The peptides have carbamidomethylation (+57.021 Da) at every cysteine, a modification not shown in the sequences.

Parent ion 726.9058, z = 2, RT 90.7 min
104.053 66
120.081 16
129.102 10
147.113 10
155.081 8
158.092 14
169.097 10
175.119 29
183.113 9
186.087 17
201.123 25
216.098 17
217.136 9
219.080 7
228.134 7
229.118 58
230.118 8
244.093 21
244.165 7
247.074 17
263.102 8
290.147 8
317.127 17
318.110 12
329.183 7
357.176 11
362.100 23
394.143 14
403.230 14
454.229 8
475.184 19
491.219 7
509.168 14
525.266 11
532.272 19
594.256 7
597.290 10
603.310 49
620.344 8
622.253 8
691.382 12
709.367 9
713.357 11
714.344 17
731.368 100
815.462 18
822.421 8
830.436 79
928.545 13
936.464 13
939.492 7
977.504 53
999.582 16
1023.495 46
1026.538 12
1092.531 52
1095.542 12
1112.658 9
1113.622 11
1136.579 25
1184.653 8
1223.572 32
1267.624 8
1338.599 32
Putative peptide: GDPALALGLNVVEGK
P(correct): 90%
Mods: none; Formula: C64H109N17O21; Monoisotopic mass: 1451.7984 Da; Precursor neutral mass: 1451.797 Da
Matched peaks:
ion	m/z
y1-H2O	129.102
y1	147.113
b5	454.229
b6	525.266
b7-H2O	620.344
y8	815.462
y9	928.545
y10	999.582
y11	1112.658
Probable co-eluting peptide: NAMLSNMACSLIK, charge 2, m/z 726.85; its peaks: b2 186.087, b3 317.127, y6 691.382, y7 822.421, y8 936.464, y9 1023.495, y10 1136.579, y11 1267.624

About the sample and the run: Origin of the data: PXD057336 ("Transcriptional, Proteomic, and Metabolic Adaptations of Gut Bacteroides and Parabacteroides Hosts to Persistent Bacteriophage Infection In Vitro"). The study asks how gut Bacteroides and Parabacteroides hosts adapt to persistent phage infection (crAss-like and other phages), allowing phage and host to coexist. Four phage-host pairs were serially co-cultured with phage, or without phage as controls, for 5 days in FAB medium, with 4 biological replicates each. Cell pellets and culture supernatants were collected at mid-log phase on day 5 for proteomics. The peptides result from digestion with trypsin. Acquisition: HCD on Orbitrap Exploris 480.